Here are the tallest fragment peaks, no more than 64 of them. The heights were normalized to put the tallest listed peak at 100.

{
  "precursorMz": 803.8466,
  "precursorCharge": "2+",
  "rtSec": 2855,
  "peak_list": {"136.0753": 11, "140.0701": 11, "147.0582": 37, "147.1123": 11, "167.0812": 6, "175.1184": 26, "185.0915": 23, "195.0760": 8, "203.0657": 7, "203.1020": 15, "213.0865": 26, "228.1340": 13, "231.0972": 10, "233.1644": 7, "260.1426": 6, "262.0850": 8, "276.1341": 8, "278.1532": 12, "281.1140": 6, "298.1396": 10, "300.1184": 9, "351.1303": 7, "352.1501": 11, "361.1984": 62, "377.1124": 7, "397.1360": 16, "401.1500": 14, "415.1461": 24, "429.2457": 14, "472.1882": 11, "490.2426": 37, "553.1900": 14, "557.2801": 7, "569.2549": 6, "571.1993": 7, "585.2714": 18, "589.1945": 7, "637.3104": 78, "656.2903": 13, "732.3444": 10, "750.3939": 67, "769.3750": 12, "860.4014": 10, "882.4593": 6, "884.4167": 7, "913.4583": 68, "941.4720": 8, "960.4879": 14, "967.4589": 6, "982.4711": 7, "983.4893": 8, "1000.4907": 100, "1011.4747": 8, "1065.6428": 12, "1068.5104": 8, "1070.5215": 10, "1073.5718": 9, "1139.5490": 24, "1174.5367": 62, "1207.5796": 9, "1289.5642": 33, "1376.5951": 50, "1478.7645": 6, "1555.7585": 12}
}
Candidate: ETSDC[Propionamide]SYLFEWR
Probability: 0.90
Close rivals: none close
Mods: propionamide on C5
Formula: C71H99N17O24S
Calculated mass: 1605.6770 Da
Precursor mass error: +1.1 ppm
Residues whose order the peaks leave open: E1-T2
Assignments: y1 = 175.1184, y2 = 361.1984, y3 = 490.2426, y4 = 637.3104, y5 = 750.3939, y6 = 913.4583, y7 = 1000.4907, y8 = 1174.5367, y9 = 1289.5642, y10 = 1376.5951, b2 = 231.0972, y7-H2O = 982.4711, b2-H2O = 213.0865, b3-H2O = 300.1184, b4-H2O = 415.1461, b5-H2O = 589.1945, a2 = 203.1020, int(SD) = 203.0657, int(C[Propionamide]S) = 262.0850, int(SDC[Propionamide]) = 377.1124, Y immonium = 136.0753

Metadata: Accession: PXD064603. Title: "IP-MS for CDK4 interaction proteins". The sample was sourced from Homo sapiens. Sample conditions: strain: HEK-293T; material: cells; genotype: Flag-CDK4 overexpression; treatment: anti-Flag immunoprecipitation; time: 48 h after transfection; extract: Flag M2-agarose pull-down, SDS-PAGE. The peptides come from proteins digested with trypsin. Acquisition: HCD on Orbitrap Fusion Lumos.